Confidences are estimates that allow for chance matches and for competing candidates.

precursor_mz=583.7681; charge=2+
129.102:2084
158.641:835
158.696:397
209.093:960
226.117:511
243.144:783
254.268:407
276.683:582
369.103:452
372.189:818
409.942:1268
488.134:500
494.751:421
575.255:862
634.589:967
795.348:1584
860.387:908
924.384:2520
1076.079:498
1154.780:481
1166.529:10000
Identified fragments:
m/z 226.117: b2-NH3
m/z 243.144: b2
m/z 372.189: b3
m/z 575.255: prec-NH3^2+
m/z 795.348: y6
m/z 924.384: y7
m/z 1166.529: prec
Suggested sequence: NKELMDNM[Oxidation]R (0.50); else NKELM[Oxidation]DNMR (0.35)
Positional isomers that this scan does not fully resolve.
From protein: Trigger factor (tig, P0A851)
Organism: Escherichia coli

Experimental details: The sample was sourced from Escherichia coli. The study asks which proteins localize E. coli mRNAs to the cell poles. Polar transcripts tagged with MS2 binding sites, or an untagged binding-site control, were expressed in a minicell-producing strain. Proteins bound to MS2-GFP were pulled down from purified minicells with anti-GFP and identified by LC-MS/MS. Recorded for this sample: strain: chi1488 (minicell-producing); material: minicells (cell poles); extract: anti-GFP pull-down of MS2-GFP-bound RNA, on-bead tryptic digest. Proteins were cut into peptides with trypsin. Mass spectrometer used: Q Exactive Plus. Charge deconvolution was applied to those fragments whose charge was readable.